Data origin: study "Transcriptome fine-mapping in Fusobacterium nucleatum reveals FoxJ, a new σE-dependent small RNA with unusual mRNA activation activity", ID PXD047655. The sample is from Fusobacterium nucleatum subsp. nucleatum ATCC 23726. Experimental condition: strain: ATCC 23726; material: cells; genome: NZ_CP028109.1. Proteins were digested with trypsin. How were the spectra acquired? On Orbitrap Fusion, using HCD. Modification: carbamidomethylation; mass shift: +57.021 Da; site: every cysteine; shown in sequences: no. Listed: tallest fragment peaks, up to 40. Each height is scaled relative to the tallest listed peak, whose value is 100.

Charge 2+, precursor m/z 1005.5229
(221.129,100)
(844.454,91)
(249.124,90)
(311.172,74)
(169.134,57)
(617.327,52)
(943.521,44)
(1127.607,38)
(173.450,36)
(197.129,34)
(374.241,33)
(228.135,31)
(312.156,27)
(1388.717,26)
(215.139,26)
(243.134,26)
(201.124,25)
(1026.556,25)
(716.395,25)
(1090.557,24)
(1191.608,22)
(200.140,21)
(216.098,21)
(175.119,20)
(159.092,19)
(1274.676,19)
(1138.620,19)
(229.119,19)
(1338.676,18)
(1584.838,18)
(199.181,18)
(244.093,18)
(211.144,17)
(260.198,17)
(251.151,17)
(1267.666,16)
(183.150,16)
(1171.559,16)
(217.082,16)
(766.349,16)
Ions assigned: 260.20: y2 +IK, 374.24: y4 +GG, 617.33: y6 +NE, 716.40: y7 +V, 844.45: y9 +GA, 943.52: y10 +V, 1090.56: y11 +M[+15.9949], 1191.61: y12 +T, 1338.68: y13 +F, 249.12: b2 +TF, 1026.56: y11-64, 1127.61: y12-64, 1274.68: y13-64, 1388.72: y14-64, 1584.84: y16-64, 221.13: a2, 169.13: int(PV-28), 183.15: int(LP-28), 197.13: int(PV), 211.14: int(LP), 216.10: int(NE-28), 228.14: int(VGA), 244.09: int(NE), 311.17: int(PVN)
Proposed peptide: TFLPVNFTM[+15.9949]VGAVNEGGIK, probability 99%
PTMs: oxidation on M9 | Formula: C91H144N22O27S | Calculated mass: 2009.0292 Da | Error: +1.0 ppm | Backbone bonds with an ion: 10 of 18 | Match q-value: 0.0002 | Protein: Lipoprotein (HMPREF0397_0096, D5RA61) | Position in protein: 199-217 | Order not shown by the fragments: T1-F2, L3-N6, G11-A12, N14-E15, I18-K19